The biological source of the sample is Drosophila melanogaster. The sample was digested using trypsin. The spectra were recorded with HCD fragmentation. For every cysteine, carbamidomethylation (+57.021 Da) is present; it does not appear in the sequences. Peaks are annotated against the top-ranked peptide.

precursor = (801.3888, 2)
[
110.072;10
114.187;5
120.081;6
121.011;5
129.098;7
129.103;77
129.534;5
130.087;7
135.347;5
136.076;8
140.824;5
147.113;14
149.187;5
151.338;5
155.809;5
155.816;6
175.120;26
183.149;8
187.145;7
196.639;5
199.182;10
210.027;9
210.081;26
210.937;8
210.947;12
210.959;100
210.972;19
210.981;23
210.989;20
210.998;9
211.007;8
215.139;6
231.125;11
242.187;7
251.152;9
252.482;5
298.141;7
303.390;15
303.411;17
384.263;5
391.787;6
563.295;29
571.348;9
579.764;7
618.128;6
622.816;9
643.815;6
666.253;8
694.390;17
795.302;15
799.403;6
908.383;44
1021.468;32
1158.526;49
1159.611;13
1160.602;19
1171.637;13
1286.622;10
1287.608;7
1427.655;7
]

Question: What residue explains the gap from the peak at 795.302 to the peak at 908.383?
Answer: Here the gap is 113.081, a match for leucine or isoleucine (L/I) with its residue mass of 113.084.

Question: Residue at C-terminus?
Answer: Arginine, R.

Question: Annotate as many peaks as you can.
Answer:
175.120 → y1
666.253 → y5
795.302 → y6
908.383 → y7
1021.468 → y8
1158.526 → y9
579.764 → y9^2+
1286.622 → y10
643.815 → y10^2+
694.390 → b6
1427.655 → b12
298.141 → b3-18
563.295 → b5-18
110.072 → imm(H)

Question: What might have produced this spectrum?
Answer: DSIKHILEESCDR
Certainty: almost certain, 99%

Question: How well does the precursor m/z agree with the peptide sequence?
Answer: Calculated m/z: 801.3830; error: +7.2 ppm.

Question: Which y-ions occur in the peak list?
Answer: y1, y5, y6, y7, y8, y9 and y10.